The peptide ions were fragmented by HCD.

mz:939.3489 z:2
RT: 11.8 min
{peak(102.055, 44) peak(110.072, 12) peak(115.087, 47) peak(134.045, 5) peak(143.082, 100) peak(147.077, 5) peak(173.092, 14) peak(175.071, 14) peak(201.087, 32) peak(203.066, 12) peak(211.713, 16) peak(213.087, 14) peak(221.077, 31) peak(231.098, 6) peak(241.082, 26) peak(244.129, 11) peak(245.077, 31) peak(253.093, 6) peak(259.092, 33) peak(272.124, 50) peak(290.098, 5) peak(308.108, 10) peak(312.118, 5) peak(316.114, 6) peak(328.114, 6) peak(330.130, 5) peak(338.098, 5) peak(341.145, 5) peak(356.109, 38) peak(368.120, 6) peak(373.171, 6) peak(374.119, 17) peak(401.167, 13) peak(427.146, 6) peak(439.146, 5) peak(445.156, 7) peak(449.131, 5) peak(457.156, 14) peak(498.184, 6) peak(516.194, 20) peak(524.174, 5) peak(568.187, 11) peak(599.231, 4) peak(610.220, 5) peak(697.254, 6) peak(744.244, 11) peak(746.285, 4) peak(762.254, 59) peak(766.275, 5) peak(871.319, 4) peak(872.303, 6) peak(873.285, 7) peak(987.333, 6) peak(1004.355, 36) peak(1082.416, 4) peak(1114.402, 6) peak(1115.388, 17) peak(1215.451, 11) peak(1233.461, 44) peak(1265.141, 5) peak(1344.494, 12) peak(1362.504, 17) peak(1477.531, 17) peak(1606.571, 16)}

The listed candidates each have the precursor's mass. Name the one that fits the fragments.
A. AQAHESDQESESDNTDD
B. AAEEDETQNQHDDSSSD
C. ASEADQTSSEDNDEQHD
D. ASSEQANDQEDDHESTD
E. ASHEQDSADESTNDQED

Selected: B, AAEEDETQNQHDDSSSD. b and y ions matched to peaks: 1 for A, 14 for B, 2 for C, 1 for D and 1 for E.

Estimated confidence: high
Identified fragments: 102.055 Imm-E; 110.072 Imm-H; 115.087 a2; 134.045 y1; 143.082 b2; 147.077 internal SS-CO; 173.092 internal AE-CO; 175.071 internal SS; 201.087 internal AE; 203.066 y2-H2O; 213.087 internal ET-H2O; 221.077 y2; 231.098 internal ET; 241.082 internal EE-H2O; 244.129 a3; 245.077 internal ED; 253.093 internal HD; 259.092 internal EE; 272.124 b3; 290.098 y3-H2O; 308.108 y3; 312.118 internal AEE-H2O; 330.130 internal AEE; 356.109 internal EED-H2O; 368.120 internal HDD; 373.171 a4; 374.119 internal EED; 401.167 b4; 445.156 internal AEED; 498.184 b5-H2O; 516.194 b5; 744.244 y7-H2O; 746.285 b7; 762.254 y7; 872.303 y8-H2O; 873.285 y8-NH3; 987.333 y9-NH3; 1004.355 y9; 1114.402 y10-H2O; 1115.388 y10-NH3; 1215.451 y11-H2O; 1233.461 y11; 1344.494 y12-H2O; 1362.504 y12; 1477.531 y13; 1606.571 y14